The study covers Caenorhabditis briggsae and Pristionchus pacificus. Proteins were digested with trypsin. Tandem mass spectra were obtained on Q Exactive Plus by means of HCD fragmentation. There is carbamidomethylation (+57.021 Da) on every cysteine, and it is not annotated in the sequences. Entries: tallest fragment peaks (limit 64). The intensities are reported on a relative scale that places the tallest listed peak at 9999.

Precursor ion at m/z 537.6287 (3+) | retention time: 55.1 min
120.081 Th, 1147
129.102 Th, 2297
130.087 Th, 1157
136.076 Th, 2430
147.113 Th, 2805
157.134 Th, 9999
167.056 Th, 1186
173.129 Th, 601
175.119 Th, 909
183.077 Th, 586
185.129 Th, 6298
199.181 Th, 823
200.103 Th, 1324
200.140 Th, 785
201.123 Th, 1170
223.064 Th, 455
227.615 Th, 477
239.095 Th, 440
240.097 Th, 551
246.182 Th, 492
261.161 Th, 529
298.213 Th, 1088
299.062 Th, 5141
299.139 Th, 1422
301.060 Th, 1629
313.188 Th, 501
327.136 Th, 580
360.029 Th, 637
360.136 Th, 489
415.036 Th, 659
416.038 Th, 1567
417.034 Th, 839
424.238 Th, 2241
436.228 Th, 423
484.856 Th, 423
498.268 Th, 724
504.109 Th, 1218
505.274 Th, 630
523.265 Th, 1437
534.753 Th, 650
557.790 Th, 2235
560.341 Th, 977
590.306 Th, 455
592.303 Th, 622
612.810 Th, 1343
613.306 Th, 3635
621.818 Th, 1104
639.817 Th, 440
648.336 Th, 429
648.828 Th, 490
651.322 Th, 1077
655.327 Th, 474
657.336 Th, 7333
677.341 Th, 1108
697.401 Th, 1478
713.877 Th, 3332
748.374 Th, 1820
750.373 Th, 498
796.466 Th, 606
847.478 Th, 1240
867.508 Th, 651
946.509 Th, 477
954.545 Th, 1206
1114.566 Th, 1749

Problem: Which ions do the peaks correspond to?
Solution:
y_1-H2O: 129.102
y_1-NH3: 130.087
y_1: 147.113
a_2: 157.134
b_2: 185.129
internal-AQ: 200.103
y_2: 246.182
b_3: 298.213
internal-IAQ: 313.188
internal-AQC: 360.136
y_10(2+): 557.790
y_5: 560.341
y_11-H2O(2+): 612.810
y_11-NH3(2+): 613.306
y_11(2+): 621.818
y_12-H2O(2+): 648.336
y_12-NH3(2+): 648.828
b_6: 657.336
y_6: 697.401
y_13(2+): 713.877
y_7: 796.466
y_8: 867.508
y_9: 954.545
y_10: 1114.566

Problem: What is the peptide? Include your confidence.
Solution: ALIAQCSAVHSNLVK
Estimated confidence: very high, 99%
Lower-ranked matches: none

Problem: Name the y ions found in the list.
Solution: y1, y2, y5, y6, y7, y8, y9, y10, y11 and y13.

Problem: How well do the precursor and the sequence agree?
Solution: m/z (calc) = 537.6276; error = +2.0 ppm.